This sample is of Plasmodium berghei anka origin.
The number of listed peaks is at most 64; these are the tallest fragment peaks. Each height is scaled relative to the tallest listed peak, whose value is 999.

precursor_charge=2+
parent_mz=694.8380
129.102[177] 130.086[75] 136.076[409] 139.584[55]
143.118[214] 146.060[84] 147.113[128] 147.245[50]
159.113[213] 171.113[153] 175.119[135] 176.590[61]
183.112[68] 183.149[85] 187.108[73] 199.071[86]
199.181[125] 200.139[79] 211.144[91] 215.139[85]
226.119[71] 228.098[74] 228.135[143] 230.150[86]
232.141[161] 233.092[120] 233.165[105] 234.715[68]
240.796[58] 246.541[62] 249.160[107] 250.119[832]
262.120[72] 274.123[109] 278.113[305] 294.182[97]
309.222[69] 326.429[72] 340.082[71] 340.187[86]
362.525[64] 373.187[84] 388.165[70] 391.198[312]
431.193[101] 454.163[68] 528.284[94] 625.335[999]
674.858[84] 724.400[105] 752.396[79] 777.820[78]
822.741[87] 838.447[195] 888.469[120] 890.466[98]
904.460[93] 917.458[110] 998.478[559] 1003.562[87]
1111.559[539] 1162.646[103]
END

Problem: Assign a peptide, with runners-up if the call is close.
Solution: NYLC[+57.0215]NVPSFFK
Est. probability: 0.99

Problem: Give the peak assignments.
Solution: 147.113 is y1 +K, 294.182 is y2 +F, 528.284 is y4 +SF, 625.335 is y5 +P, 724.400 is y6 +V, 838.447 is y7 +N, 998.478 is y8 +C[+57.0215], 1111.559 is y9 +L, 278.113 is b2 +NY, 391.198 is b3 +L, 129.102 is y1-H2O, 130.086 is y1-NH3, 373.187 is b3-H2O, 250.119 is a2, 274.123 is internal-LC[+57.0215], 388.165 is internal-LC[+57.0215]N, 136.076 is Y immonium